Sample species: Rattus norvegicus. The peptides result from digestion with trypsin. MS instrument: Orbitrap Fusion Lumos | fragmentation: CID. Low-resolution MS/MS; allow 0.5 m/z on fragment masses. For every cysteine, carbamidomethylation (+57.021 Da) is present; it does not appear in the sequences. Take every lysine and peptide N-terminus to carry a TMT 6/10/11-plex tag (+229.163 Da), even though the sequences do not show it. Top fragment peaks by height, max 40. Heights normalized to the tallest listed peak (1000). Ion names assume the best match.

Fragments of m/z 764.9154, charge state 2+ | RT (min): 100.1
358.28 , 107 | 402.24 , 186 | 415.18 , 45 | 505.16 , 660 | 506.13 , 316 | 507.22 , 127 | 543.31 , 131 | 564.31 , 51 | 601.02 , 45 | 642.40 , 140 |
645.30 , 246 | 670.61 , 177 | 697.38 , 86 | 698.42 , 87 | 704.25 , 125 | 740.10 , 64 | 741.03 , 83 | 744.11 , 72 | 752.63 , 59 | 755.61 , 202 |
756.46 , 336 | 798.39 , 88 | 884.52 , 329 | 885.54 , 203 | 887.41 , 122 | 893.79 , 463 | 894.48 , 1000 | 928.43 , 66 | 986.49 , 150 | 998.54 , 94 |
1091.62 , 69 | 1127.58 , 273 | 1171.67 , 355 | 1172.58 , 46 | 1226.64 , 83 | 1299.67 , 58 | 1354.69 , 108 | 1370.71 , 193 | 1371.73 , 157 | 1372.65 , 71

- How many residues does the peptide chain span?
  Its length is 12 residues.

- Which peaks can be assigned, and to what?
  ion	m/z
y11	1171.67
b6	884.52
b8	1127.58
y6	645.30
b6 13C	885.54
b5	755.61
y4	402.24
y9	986.49
b4	642.40
b3	543.31
y8	887.41
b11	1354.69
b1	358.28
b7	998.54
b9	1226.64
y11 13C	1172.58
b2	415.18

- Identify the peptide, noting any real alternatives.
  QGQVLENEVGAR [confident, 99%]

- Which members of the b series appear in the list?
  b1, b2, b3, b4, b5, b6, b7, b8, b9 and b11.

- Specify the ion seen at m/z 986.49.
  The annotation at m/z 986.49 is y9, which stands for the last 9 residues (VLENEVGAR), charge 1+.

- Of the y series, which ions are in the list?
  y4, y6, y8, y9 and y11.